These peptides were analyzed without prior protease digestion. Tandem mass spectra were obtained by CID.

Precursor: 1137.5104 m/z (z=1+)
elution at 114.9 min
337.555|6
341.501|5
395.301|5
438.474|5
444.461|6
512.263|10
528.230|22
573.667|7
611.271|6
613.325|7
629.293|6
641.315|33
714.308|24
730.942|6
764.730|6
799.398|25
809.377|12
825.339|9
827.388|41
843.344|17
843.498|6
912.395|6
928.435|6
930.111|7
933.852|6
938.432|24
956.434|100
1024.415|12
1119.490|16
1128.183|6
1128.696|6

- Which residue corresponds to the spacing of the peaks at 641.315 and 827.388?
  Taking the difference yields 186.073, in agreement with tryptophan (W), residue mass 186.079.

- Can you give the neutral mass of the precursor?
  Take the m/z, subtract 1.00728, multiply what remains by 1, and you get 1136.503 Da.

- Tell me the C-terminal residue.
  Tyrosine, symbol Y.

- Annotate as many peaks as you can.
  y8 (1024.415); b5 (512.263); b6 +E (641.315); b7 +W (827.388); b8 +E (956.434); b7-H2O (809.377); b8-H2O (938.432); a7 (799.398); a8 (928.435); precursor-H2O (1119.490); int PTEAE (528.230); int PTEAEW (714.308)

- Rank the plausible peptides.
  LPTEAEWEY - confident

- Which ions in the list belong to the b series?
  b5, b6, b7 and b8.

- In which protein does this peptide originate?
  Formylglycine-generating enzyme (SUMF1, Q8NBK3), residues 225 to 233.

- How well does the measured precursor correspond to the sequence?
  The mass error is +0.5 ppm, as the calculated m/z is 1137.5099.